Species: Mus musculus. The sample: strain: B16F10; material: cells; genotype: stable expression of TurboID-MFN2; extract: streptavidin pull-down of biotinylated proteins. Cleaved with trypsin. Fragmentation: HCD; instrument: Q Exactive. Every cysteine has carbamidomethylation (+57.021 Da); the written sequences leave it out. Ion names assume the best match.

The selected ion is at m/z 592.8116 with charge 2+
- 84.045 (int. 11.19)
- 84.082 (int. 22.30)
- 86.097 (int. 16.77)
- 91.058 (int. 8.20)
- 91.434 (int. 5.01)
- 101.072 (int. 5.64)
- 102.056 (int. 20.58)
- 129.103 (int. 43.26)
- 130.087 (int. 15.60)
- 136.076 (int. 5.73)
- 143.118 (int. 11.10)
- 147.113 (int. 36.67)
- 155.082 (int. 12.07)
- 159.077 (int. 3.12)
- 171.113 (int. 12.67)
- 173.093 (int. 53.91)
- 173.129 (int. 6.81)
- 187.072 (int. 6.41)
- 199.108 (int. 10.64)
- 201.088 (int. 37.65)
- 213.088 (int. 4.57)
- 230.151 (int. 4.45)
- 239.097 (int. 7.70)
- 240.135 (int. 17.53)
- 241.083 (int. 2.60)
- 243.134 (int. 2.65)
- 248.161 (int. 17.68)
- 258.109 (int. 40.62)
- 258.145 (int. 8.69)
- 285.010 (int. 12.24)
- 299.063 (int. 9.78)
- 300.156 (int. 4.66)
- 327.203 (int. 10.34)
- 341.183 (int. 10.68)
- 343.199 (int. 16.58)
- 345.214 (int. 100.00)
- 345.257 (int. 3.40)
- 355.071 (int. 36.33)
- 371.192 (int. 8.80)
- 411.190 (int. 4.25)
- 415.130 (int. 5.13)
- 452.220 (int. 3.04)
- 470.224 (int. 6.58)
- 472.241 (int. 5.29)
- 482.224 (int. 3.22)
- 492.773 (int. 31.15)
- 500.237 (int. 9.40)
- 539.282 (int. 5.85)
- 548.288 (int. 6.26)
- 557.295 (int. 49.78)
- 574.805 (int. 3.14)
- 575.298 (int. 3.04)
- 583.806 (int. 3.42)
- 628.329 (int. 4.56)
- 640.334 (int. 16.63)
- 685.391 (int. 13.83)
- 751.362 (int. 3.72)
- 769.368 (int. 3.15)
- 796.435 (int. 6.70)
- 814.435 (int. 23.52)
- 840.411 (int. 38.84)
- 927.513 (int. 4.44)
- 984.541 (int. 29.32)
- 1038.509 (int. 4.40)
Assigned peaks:
| m/z | ion |
|---|---|
| 147.113 | y1 |
| 248.161 | y2 |
| 345.214 | y3 |
| 557.295 | y5 |
| 685.391 | y6 |
| 343.199 | y6^2+ |
| 814.435 | y7 |
| 927.513 | y8 |
| 984.541 | y9 |
| 492.773 | y9^2+ |
| 201.088 | b2 |
| 258.109 | b3 |
| 371.192 | b4 |
| 500.237 | b5 |
| 628.329 | b6 |
| 840.411 | b8 |
| 1038.509 | b10 |
| 129.103 | y1-H2O |
| 130.087 | y1-NH3 |
| 230.151 | y2-H2O |
| 327.203 | y3-H2O |
| 539.282 | y5-H2O |
| 548.288 | y10-H2O^2+ |
| 482.224 | b5-H2O |
| 173.093 | a2 |
| 472.241 | a5 |
| 583.806 | prec-H2O^2+ |
| 143.118 | GL-CO internal |
| 159.077 | EG-CO internal |
| 171.113 | GL internal |
| 187.072 | EG internal |
| 199.108 | PT internal |
| 213.088 | PD internal |
| 240.135 | EK-H2O internal |
| 243.134 | LE internal |
| 258.145 | EK internal |
| 300.156 | EGL internal |
| 341.183 | KPD internal |
| 411.190 | PDPT internal |
| 470.224 | EKPD internal |
| 84.045 | imm. E-H2O |
| 84.082 | imm. K-NH3 |
| 86.097 | imm. L/I |
| 102.056 | imm. E |
Rank 1: AEGLEKPDPTK (99%)
PTMs: none; Formula: C51H85N13O19; Calculated monoisotopic mass: 1183.6085 Da; Mass error: +0.2 ppm; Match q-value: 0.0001; Species: Mus musculus